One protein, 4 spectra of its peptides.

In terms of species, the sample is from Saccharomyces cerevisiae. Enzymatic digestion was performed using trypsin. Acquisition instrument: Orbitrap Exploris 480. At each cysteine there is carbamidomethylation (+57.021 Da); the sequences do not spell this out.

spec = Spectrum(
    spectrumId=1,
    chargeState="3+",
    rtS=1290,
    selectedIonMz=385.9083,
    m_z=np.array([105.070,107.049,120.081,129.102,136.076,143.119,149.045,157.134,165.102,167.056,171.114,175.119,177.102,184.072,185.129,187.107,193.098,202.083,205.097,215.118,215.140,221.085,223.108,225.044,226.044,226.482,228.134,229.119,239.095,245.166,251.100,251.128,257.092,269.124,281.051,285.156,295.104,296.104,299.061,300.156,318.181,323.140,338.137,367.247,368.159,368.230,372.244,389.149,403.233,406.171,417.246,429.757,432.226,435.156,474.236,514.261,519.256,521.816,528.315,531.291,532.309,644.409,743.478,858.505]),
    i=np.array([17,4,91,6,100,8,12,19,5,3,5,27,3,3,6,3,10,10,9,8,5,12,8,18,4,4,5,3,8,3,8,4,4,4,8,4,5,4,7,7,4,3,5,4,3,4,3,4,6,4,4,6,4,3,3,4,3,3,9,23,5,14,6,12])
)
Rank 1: LALDVIKIDR [0.99]
Ion assignments: 175.119 (y1), 157.134 (a2), 644.409 (y5), 858.505 (y7), 429.757 (y7²⁺), 403.233 (y3), 743.478 (y6), 185.129 (b2), 521.816 (y9²⁺), 372.244 (y6²⁺)

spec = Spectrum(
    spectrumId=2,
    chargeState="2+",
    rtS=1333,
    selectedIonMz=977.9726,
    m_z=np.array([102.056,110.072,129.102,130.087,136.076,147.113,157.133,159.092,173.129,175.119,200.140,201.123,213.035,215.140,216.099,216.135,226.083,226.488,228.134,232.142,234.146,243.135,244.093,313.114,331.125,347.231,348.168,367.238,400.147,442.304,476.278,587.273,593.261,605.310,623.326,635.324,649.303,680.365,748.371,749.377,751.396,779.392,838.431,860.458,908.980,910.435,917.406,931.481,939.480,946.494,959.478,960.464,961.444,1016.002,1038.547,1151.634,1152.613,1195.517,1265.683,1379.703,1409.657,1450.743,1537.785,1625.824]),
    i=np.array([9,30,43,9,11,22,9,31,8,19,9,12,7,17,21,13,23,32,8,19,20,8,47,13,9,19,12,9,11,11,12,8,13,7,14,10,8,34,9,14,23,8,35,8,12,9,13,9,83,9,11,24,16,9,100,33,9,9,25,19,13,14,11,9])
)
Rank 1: NESSSANNIVTSAGFELSK [0.99]
Ion assignments: 1038.547 (y10), 939.480 (y9), 244.093 (b2), 129.102 (y1-H2O), 838.431 (y8), 680.365 (y6), 1151.634 (y11), 1265.683 (y12), 226.083 (b2-H2O), 751.396 (y7), 147.113 (y1), 216.099 (a2), 234.146 (y2), 1379.703 (y13), 347.231 (y3), 215.140 (EL-CO internal), 1450.743 (y14), 216.135 (y2-H2O), 313.114 (b3-H2O), 917.406 (b9), 476.278 (y4), 201.123 (VT internal), 1537.785 (y15), 400.147 (b4-H2O), 331.125 (b3), 102.056 (imm(E)), 130.087 (y1-NH3), 200.140 (NI-CO internal), 228.134 (NI internal), 173.129 (VT-CO internal), 243.135 (EL internal)

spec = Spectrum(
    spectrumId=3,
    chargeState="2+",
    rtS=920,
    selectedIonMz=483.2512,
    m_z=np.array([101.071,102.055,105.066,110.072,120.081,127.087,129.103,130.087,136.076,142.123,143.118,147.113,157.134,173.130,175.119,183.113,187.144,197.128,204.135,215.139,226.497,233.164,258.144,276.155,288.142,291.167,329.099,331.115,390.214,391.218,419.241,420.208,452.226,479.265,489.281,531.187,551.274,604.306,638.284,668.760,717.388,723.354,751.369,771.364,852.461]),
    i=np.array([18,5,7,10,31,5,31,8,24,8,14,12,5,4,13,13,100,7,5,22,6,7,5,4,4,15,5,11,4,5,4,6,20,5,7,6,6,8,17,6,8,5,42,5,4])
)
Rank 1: TILSMESGK [0.99]
Ion assignments: 187.144 (a2), 751.369 (y7), 129.103 (y1-H2O), 215.139 (b2), 638.284 (y6), 291.167 (y3), 147.113 (y1), 130.087 (y1-NH3), 197.128 (b2-H2O), 420.208 (y4), 102.055 (imm(E)), 204.135 (y2)

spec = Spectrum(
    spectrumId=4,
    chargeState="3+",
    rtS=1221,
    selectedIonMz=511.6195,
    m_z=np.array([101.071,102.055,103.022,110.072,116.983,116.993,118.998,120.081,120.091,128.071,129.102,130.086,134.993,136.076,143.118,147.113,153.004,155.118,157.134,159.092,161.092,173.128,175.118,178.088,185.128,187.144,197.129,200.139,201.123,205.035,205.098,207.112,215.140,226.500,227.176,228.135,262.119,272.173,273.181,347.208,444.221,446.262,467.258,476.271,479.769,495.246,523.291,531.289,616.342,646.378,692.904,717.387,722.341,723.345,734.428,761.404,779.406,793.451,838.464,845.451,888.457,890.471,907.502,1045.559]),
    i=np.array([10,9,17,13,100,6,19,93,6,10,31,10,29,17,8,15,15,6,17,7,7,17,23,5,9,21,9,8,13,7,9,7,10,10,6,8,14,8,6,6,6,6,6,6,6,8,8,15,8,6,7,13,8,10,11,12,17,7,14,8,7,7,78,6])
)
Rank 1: FGGLLSIQTPDKTR [0.99]
Ion assignments: 120.081 (imm(F)), 175.118 (y1), 262.119 (b3), 717.387 (y6), 101.071 (imm(Q)), 205.098 (b2), 845.451 (y7), 228.135 (GGL internal), 616.342 (y5), 523.291 (y9²⁺), 1045.559 (y9), 479.769 (y8²⁺)

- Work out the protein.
  Topoisomerase 1-associated factor 1 (TOF1, P53840).

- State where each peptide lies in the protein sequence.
  TILSMESGK (166-174), LALDVIKIDR (182-191), NESSSANNIVTSAGFELSK (319-337), FGGLLSIQTPDKTR (360-373).

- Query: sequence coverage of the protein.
  Coverage 4% (52/1238 residues).